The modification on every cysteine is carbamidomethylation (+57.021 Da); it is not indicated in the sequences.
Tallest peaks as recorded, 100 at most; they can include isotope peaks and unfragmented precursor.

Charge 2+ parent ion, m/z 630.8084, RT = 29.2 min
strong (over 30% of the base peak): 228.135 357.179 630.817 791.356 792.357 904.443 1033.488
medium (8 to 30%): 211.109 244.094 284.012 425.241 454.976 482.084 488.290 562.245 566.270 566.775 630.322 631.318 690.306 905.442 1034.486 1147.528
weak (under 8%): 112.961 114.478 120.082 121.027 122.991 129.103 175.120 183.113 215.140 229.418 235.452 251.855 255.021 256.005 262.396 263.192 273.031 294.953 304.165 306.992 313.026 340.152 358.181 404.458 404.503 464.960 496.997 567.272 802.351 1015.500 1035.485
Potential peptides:
  INEITQEEER, 0.99
Elemental formula: C51H85N15O22 | Precursor mass error: +2.3 ppm | Explained intensity: 60% | Cleavages seen: 8 of 9 | Measured neutral mass: 1259.602 Da
Marked peaks:
175.120: y1
211.109: b2-NH3
215.140: int(IT)
228.135: b2
244.094: int(NE)
304.165: y2
340.152: b3-NH3
357.179: b3
358.181: b3 isotope
562.245: y4
690.306: y5
791.356: y6
792.357: y6 isotope
904.443: y7
905.442: y7 isotope
1033.488: y8
1034.486: y8 isotope
1035.485: y8 2nd isotope
1147.528: y9

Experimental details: The sample analysed here came from Homo sapiens. Ions fragmented via HCD.